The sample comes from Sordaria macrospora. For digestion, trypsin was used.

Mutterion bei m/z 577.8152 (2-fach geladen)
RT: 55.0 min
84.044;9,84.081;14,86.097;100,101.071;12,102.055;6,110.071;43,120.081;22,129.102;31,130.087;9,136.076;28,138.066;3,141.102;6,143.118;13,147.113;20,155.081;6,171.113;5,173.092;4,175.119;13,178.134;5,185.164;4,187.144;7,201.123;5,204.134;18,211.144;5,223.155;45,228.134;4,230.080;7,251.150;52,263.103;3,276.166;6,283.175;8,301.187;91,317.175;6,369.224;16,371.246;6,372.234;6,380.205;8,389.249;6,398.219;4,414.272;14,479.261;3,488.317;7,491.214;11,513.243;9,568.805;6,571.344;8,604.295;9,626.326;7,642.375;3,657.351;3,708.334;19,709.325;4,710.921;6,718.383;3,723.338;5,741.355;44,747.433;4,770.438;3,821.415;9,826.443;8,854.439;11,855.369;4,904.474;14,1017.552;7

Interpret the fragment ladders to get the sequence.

The 2+ precursor ion, m/z 577.8152, has neutral mass 1153.616 Da.

For the y series, read from the C-terminus and start from water plus a proton (19.018):
y1 147.113: +128.095 = K
y2 204.134: +57.021 = G
y3 301.187: +97.053 = P
y4 414.272: +113.085 = L/I
y6 642.375: +228.103 = a mass that would fit D + L/I, or E + V, or M + P, or N + N
y8 904.474: +262.099 = a mass that would fit D + F, or M + M
y9 1017.552: +113.078 = L/I
Intact peptide (MH+) less the final y ion: 137.07 = H

Starting from a proton (1.007), the b series reads from the N-terminus:
b2 251.150: +250.143 = a mass that would fit H + L/I
b3 398.219: +147.069 = F
b4 513.243: +115.024 = D
b5 626.326: +113.083 = L/I
b6 741.355: +115.029 = D
b7 854.439: +113.084 = L/I
Last b ion to whole peptide (MH+, less water): 282.17 = a gap, not read here

Peptide matched to the spectrum: HLFDIDIPGK, computed mass 1153.613 Da. Caveat: nothing in these steps tells L from I.

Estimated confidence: confident
Fragment matches: {"84.08": "K-NH3 immonium", "86.10": "L/I immonium", "110.07": "H immonium", "120.08": "F immonium", "129.10": "y1-H2O", "130.09": "y1-NH3", "147.11": "y1", "155.08": "internal PG", "204.13": "y2", "211.14": "internal IP", "223.16": "a2", "251.15": "b2", "263.10": "internal FD", "283.18": "y3-H2O", "301.19": "y3", "380.21": "b3-H2O", "398.22": "b3", "414.27": "y4", "491.21": "internal FDID", "513.24": "b4", "568.81": "precursor-H2O++", "626.33": "b5", "642.38": "y6", "723.34": "b6-H2O", "741.36": "b6", "826.44": "a7", "854.44": "b7", "904.47": "y8", "1017.55": "y9"}